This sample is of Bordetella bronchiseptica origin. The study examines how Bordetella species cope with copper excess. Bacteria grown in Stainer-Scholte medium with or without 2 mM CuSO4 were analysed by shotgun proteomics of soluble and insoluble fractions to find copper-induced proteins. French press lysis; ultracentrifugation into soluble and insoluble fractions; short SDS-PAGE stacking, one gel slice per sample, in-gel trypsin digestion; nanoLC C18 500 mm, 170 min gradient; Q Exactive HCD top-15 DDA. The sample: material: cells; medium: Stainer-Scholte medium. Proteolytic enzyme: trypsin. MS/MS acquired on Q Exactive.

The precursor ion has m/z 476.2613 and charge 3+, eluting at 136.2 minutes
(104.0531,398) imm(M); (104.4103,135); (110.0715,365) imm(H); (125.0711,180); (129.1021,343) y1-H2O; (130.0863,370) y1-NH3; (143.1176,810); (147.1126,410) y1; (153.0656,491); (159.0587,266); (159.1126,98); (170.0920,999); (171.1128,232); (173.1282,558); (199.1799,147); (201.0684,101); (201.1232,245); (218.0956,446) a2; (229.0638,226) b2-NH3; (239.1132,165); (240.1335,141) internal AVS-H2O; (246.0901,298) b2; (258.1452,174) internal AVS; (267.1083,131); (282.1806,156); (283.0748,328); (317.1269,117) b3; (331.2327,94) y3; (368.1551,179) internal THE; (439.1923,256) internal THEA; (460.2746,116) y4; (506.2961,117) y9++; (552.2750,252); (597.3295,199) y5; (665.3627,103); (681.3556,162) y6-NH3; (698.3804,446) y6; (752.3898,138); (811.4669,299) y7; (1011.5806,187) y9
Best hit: NMAVSLITHEAIK
Probability: 50%
Runners-up: NMAVSLLTHEAIK (50%)
Observed mass: 1425.762 Da